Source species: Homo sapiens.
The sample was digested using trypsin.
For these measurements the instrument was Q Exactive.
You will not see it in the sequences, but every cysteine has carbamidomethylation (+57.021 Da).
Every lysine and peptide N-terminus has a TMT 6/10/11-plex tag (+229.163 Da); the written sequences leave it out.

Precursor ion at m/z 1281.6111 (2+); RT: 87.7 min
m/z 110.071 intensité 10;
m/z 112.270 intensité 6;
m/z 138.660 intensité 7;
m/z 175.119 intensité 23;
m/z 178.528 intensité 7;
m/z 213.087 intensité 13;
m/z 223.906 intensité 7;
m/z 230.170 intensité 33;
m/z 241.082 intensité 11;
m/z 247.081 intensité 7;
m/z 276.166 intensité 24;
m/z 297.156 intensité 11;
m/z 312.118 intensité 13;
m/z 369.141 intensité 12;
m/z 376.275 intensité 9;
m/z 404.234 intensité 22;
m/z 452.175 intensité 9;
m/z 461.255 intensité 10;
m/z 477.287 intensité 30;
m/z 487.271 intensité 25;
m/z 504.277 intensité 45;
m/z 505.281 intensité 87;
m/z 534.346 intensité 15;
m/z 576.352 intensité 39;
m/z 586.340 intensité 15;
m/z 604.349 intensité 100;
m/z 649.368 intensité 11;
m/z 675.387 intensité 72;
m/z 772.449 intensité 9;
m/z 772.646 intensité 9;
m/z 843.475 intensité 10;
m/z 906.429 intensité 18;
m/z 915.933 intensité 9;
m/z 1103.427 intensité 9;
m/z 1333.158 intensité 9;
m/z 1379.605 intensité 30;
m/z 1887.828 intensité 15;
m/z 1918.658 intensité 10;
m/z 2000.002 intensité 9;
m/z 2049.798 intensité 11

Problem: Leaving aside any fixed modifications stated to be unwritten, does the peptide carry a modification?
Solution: No, none.

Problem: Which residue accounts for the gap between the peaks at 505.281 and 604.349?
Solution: The match is valine (V): gap 99.068, residue mass 99.068.

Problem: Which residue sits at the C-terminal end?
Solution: Arginine [R].

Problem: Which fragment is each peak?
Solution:
| m/z | ion |
|---|---|
| 175.119 | y1 +R |
| 276.166 | y2 +T |
| 504.277 | y4 +VE |
| 906.429 | y7 +WTD |
| 1379.605 | y12 |
| 1887.828 | y17 |
| 404.234 | b2 +SS |
| 505.281 | b3 +T |
| 604.349 | b4 +V |
| 675.387 | b5 +A |
| 843.475 | b7 +PA |
| 487.271 | b3-H2O |
| 586.340 | b4-H2O |
| 477.287 | a3 |
| 576.352 | a4 |
| 213.087 | internal PD |
| 297.156 | internal PAQ |
| 230.170 | whole tag |

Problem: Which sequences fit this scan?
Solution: SSTVAPAQPDGAESEWTDVETR
Reliability: secure, 99%
Could also be: none in contention

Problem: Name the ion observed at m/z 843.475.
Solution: The m/z 843.475 peak is b7, meaning the first 7 residues (SSTVAPA), charge 1+.

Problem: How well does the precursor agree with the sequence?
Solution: m/z (calc) = 1281.6115; error = -0.3 ppm.

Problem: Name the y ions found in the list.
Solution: y1, y2, y4, y7, y12 and y17.